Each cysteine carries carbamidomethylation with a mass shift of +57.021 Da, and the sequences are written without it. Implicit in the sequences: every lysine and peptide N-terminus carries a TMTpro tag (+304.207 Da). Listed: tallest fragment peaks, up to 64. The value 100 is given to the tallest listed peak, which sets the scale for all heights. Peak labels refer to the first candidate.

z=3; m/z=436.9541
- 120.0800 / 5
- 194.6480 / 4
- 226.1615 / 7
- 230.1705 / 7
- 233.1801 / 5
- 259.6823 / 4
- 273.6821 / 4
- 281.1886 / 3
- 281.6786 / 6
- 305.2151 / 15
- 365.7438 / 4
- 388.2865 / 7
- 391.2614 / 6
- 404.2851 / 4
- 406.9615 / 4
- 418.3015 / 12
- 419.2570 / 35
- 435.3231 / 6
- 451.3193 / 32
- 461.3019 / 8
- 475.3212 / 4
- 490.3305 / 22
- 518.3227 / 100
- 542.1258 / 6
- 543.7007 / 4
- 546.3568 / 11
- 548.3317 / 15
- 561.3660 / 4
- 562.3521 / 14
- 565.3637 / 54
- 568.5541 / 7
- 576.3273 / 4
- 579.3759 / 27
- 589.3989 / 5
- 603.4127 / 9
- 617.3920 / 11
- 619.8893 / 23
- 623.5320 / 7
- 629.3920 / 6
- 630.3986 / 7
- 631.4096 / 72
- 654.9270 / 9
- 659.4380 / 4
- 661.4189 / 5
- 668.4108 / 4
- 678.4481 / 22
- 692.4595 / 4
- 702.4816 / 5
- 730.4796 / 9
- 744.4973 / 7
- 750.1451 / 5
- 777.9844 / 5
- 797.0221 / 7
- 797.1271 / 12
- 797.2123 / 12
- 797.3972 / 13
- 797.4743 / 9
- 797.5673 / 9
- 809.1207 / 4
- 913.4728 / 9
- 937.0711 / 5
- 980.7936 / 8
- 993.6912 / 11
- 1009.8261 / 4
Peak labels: 631.4096 is b3+; 451.3193 is y1+; 579.3759 is y3+; 678.4481 is y4+; 490.3305 is y2-H2O+; 305.2151 is intact tag; 562.3521 is y3-NH3+; 654.9270 is p++; 603.4127 is a3+; 730.4796 is b4+; 226.1615 is y1++; 281.6786 is y3-NH3++; 661.4189 is y4-NH3+; 702.4816 is a4+; 404.2851 is b1+; 561.3660 is y3-H2O+
ID: VQVVAGK
Confidence: fair, 80%
Runners-up: none
Measured neutral mass: 1307.840 Da

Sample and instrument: The sample is from Homo sapiens. Experimental condition: run type: fraction series; material: spinal cord tissue; extract: high-pH reversed-phase peptide fraction; fraction: 24. The digest was prepared with trypsin. The instrument in this experiment was Orbitrap Astral; ions were fragmented by HCD.